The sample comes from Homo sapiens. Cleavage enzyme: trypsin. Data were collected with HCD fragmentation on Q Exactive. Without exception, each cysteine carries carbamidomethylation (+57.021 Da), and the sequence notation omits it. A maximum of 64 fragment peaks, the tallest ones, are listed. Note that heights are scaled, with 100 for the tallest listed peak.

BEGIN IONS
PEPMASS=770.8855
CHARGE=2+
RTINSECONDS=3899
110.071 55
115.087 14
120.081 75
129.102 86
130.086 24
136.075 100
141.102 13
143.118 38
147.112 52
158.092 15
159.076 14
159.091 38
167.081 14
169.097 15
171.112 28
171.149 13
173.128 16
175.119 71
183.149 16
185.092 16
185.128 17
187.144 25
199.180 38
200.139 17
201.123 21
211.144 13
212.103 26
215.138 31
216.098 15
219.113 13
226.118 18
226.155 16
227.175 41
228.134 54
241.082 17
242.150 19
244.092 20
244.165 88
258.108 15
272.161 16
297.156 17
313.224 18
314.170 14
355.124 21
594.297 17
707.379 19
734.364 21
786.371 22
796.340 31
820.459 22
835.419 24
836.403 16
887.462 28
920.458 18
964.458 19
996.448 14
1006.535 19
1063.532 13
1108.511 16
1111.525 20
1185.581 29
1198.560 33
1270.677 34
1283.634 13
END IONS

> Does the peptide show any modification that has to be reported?
No modifications to list.

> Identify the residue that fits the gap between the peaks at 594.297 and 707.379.
Delta = 113.082; match: leucine or isoleucine (L/I) (residue mass 113.084).

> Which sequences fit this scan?
QENYWLIQYQR [strong, 90%]

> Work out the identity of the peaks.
{"imm Y": 136.075, "y1-NH3": 158.092, "imm W": 159.091, "y1": 175.119, "b2-NH3": 241.082, "b2": 258.108, "b3-NH3": 355.124, "y4": 594.297, "y5": 707.379, "y6": 820.459, "y7": 1006.535, "y9": 1283.634}

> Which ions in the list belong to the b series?
b2.